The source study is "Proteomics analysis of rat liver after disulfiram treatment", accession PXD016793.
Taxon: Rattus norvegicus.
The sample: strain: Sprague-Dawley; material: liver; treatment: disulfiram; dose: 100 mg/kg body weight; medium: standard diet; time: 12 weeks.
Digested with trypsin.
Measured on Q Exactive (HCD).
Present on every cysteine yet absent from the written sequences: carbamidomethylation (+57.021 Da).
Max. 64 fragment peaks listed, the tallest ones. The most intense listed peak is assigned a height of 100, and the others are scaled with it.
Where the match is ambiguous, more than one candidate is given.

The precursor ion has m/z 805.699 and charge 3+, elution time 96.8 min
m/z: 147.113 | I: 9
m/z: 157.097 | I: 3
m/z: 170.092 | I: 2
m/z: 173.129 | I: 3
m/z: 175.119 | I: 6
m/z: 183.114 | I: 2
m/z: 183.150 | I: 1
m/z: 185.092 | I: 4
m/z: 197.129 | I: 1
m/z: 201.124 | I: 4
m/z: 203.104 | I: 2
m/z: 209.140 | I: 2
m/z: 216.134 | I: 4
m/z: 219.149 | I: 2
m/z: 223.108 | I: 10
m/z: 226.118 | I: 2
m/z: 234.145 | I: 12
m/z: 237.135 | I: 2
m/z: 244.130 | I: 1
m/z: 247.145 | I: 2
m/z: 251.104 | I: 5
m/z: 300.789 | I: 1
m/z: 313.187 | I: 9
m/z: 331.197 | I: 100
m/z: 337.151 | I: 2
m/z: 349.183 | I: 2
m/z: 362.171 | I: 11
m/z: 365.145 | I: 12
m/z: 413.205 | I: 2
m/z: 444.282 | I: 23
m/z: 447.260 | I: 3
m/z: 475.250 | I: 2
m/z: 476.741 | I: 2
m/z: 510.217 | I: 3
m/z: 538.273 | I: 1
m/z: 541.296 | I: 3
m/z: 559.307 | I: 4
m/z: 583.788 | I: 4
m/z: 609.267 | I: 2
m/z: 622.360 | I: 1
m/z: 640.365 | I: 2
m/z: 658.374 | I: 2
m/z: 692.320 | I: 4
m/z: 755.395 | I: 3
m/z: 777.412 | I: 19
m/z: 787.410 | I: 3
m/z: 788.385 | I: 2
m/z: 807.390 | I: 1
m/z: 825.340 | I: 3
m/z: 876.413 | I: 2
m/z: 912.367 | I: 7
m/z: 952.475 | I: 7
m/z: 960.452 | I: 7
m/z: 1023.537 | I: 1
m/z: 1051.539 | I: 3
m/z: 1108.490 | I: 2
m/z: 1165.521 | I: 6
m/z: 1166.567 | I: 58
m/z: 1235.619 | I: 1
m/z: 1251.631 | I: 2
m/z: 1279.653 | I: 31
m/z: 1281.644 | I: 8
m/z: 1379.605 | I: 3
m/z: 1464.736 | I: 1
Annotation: 175.119 y1, 223.108 a2, 251.104 b2, 337.151 a3, 349.183 y3, 365.145 b3, 609.267 y5, 825.340 y7, 912.367 y8, 960.452 y18++, 1108.490 y10, 1165.521 y11, 1379.605 y13
ID: SYNMPSLDKVDGPVSSEMESSR
How sure: 90%
Chemical formula: C99H159N27O39S2
Calculated mass: 2414.0730 Da
Cleavages seen: 11 of 21
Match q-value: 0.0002
Taxon: Rattus norvegicus
Neutral mass: 2414.075 Da